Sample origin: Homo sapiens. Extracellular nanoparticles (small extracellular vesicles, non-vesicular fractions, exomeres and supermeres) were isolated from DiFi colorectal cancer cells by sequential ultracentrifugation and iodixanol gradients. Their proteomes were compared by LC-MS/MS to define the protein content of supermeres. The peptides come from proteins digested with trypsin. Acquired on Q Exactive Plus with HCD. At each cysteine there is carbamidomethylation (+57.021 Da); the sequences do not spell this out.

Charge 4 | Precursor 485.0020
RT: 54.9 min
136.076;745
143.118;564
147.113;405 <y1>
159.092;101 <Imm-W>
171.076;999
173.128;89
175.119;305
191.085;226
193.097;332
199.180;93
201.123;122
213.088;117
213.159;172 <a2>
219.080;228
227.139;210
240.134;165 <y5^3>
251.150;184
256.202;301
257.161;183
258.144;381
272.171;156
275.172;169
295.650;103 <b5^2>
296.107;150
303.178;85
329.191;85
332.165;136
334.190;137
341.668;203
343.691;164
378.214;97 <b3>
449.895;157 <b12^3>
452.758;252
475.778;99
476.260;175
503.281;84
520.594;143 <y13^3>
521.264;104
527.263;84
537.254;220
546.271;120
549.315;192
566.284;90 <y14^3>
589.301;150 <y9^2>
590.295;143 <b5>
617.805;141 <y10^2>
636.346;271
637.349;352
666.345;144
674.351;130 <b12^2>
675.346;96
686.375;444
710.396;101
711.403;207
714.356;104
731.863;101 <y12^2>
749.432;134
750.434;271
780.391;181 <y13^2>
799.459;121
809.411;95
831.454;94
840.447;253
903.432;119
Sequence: [+26.0157]-TLHPDLGTDKDKEQWK
Match confidence: 0.60
Other possibilities: [+26.0157]-TLHPDLGTDKDKEWQK, 0.25
The peaks leave doubt about the order of one residue pair.
Neutral mass: 1935.979 Da